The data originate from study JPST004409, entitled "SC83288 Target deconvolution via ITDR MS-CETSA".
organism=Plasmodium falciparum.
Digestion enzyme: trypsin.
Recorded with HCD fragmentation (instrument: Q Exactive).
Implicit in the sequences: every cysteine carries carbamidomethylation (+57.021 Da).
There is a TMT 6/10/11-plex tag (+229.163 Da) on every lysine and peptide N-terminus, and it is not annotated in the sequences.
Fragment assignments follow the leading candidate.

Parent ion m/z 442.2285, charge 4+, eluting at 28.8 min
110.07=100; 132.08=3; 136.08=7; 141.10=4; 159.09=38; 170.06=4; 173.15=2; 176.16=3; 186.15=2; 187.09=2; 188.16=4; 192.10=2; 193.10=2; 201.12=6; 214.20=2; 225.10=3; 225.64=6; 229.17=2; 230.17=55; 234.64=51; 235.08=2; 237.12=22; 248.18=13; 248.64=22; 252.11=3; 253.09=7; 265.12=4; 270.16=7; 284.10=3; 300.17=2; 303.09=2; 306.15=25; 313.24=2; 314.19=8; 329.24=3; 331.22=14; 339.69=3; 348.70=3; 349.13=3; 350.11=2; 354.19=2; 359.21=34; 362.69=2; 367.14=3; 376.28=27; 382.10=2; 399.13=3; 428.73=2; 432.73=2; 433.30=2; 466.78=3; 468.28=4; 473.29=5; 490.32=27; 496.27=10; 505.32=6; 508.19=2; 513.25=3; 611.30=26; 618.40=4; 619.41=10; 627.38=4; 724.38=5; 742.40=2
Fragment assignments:
- y1 +K, 376.28
- y2 +N, 490.32
- y3 +H, 627.38
- y3 2+, 314.19
- y4 +D, 742.40
- y5 2+ +N, 428.73
- b1 +E, 359.21
- b2 +H, 496.27
- b2 2+, 248.64
- b3 +D, 611.30
- b3 2+, 306.15
- b4 +L, 724.38
- b4 2+, 362.69
- y2-NH3, 473.29
- y6-NH3 2+, 513.25
- a1, 331.22
- a2, 468.28
- internal HD-CO, 225.10
- internal HN, 252.11
- internal HD, 253.09
- internal LW, 300.17
- internal NDH, 367.14
- immonium H, 110.07
- immonium W, 159.09
- tag ion, 230.17
Likeliest peptide: EHDLWNDHNK (prob. 90%)
Mods: only the fixed ones
Formula: C72[13C]8H118N20[15N]2O23
Monoisotopic mass: 1764.8949 Da
Error: -5.7 ppm
Share of listed intensity explained: 68%
Backbone bonds with an ion: 9 of 9
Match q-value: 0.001
Source protein: Lysine-rich membrane-associated PHISTb protein (PF3D7_0532400, Q8I3F0)
Measured neutral mass: 1764.885 Da